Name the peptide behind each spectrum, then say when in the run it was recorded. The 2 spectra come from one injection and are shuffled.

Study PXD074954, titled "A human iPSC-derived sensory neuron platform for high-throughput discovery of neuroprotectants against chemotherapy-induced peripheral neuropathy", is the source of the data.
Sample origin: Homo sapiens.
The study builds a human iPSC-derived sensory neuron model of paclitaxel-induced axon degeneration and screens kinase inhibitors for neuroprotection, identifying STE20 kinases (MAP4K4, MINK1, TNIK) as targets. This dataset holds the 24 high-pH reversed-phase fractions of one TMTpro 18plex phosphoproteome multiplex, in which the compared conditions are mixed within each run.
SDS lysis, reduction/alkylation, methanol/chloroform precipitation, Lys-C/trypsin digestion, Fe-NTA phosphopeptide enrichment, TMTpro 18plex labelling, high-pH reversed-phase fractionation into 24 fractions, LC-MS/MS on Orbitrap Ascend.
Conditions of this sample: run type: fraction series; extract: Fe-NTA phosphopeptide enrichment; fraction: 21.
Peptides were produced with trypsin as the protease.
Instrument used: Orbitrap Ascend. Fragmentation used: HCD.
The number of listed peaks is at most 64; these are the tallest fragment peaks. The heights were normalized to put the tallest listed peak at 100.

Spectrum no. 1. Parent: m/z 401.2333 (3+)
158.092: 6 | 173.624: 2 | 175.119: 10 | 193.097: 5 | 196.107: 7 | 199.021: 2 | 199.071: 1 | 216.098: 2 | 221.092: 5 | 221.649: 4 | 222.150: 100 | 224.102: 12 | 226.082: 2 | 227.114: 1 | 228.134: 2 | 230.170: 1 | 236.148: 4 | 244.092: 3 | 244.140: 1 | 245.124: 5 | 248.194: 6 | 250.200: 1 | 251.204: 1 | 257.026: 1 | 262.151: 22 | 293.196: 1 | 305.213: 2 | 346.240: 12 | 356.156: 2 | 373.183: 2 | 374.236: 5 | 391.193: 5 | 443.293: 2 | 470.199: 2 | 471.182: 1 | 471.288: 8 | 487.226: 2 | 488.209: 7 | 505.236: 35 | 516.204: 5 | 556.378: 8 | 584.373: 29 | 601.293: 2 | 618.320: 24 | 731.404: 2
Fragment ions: y1-NH3 = 158.09, y1 = 175.12, int NE-CO = 216.10, int NE-H2O = 226.08, int IN = 228.13, int NE = 244.09, y2-H2O = 244.14, y2-NH3 = 245.12, y2 = 262.15, whole tag = 305.21, a1 = 346.24, y3-H2O = 373.18, b1 = 374.24, y3 = 391.19, a2 = 443.29, b2 = 471.29, y4-H2O = 487.23, y4-NH3 = 488.21, y4 = 505.24, a3 = 556.38, b3 = 584.37, y5-NH3 = 601.29, y5 = 618.32, y6 = 731.40
Candidate: [TMTpro]-S[Dehydrated]PIINESR
How sure: probable
tR = 37.2 min

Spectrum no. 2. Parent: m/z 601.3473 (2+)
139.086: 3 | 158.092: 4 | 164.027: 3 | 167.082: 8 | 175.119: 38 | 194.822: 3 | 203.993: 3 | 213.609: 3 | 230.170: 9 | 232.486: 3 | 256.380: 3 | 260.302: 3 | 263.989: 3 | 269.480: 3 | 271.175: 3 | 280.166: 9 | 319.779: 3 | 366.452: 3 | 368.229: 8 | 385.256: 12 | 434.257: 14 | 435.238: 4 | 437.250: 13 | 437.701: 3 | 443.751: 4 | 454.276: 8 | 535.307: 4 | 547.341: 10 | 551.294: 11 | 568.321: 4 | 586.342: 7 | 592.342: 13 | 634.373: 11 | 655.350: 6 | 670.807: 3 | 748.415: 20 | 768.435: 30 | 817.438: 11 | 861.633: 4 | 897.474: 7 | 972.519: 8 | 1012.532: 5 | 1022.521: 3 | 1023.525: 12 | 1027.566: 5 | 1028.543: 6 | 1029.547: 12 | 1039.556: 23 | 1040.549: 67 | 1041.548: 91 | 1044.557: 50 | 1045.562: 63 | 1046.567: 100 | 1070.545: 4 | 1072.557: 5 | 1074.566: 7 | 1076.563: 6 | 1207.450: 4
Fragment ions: y1-NH3 = 158.09, y1 = 175.12, y2-NH3 = 271.18, int S[Dehydrated]PL = 280.17, y3-NH3 = 368.23, y3 = 385.26, b1 = 434.26, y4-NH3 = 437.25, y4 = 454.28, b2 = 547.34, y5-NH3 = 551.29, y5 = 568.32, prec-H2O 2+ = 592.34, b3 = 634.37, y6 = 655.35, b4 = 748.42, y7 = 768.44, b5 = 817.44, b7 = 1027.57
Candidate: [TMTpro]-ELSNS[Dehydrated]PLR
How sure: probable
tR = 38.1 min